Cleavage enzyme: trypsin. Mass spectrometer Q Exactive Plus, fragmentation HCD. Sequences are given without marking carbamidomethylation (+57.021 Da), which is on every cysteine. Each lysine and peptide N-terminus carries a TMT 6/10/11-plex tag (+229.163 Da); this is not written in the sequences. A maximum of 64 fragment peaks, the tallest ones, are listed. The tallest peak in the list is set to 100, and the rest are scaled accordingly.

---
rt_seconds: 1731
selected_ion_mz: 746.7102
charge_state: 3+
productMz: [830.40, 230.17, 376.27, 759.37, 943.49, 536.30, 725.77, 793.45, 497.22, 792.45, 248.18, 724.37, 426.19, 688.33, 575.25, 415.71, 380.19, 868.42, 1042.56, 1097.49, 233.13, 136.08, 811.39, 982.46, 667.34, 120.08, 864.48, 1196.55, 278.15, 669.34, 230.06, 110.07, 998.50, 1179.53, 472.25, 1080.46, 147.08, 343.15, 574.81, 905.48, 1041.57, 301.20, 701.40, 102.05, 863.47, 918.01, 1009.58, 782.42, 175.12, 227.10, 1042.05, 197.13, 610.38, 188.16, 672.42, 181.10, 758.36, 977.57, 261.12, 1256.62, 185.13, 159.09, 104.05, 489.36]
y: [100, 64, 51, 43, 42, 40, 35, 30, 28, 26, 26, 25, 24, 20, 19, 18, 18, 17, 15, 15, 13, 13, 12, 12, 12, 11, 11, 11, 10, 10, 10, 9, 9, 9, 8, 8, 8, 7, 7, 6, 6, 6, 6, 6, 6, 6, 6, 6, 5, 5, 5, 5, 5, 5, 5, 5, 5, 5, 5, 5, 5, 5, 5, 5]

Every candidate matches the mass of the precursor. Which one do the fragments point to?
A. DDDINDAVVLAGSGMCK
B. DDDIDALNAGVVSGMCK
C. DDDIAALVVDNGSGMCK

DDDIAALVVDNGSGMCK (C). b and y ions that find a matching peak: 8 for A, 7 for B and 15 for C.

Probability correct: 99%
Fragment matches: Imm-M 104.05, internal-IA 185.13, whole tag 230.17, y1+ 376.27, y2+ 536.30, b3+ 575.25, y3+ 667.34, b4+ 688.33, y4+ 724.37, b5+ 759.37, y5+ 811.39, b6+ 830.40, y6+ 868.42, b7+ 943.49, y7+ 982.46, b8+ 1042.56, y8-NH3+ 1080.46, y8+ 1097.49, y9-NH3+ 1179.53, y9+ 1196.55